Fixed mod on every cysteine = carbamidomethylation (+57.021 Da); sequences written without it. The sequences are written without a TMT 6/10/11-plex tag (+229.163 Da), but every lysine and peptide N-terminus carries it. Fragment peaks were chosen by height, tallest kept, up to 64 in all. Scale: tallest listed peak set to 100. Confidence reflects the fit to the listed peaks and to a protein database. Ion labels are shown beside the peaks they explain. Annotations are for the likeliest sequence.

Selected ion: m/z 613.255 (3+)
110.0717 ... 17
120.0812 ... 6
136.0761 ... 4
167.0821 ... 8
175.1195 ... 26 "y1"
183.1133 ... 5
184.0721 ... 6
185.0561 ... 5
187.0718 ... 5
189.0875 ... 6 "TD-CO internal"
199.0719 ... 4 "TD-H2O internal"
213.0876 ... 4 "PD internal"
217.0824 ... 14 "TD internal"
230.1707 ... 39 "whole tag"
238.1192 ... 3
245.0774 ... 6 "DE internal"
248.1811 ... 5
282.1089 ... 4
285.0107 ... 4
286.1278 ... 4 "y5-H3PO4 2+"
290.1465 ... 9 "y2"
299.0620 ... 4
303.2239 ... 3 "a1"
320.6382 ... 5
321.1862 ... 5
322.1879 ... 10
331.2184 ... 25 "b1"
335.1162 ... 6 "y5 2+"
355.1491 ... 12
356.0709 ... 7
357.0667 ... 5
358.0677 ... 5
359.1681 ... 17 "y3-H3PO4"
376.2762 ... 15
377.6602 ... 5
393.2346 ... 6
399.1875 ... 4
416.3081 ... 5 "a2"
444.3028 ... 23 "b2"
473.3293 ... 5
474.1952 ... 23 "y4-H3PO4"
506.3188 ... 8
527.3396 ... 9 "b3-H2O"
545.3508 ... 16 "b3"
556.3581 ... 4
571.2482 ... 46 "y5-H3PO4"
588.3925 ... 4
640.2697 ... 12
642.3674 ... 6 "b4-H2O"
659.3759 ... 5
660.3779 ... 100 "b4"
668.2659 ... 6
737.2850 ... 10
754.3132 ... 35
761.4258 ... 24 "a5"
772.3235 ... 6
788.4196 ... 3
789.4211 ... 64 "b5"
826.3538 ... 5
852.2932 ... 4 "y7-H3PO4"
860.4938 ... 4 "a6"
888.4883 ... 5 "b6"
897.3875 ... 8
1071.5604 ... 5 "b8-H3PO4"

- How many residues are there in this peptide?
  Its length is 13 residues.

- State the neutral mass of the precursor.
  1836.743 Da, which is the difference m/z − 1.00728 multiplied by 3.

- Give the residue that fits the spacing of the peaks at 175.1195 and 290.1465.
  Measured gap 115.0270 versus residue mass 115.0269: a match to aspartate (D).

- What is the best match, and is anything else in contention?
  TLTDEVNS[Phospho]PDS[Phospho]DR (secure, 99%)

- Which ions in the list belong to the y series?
  y1, y2 and y5.

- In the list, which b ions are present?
  b1, b2, b3, b4, b5 and b6.

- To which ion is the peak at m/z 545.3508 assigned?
  m/z 545.3508 is labelled b3, which refers to the first 3 residues (TLT), charge 1+.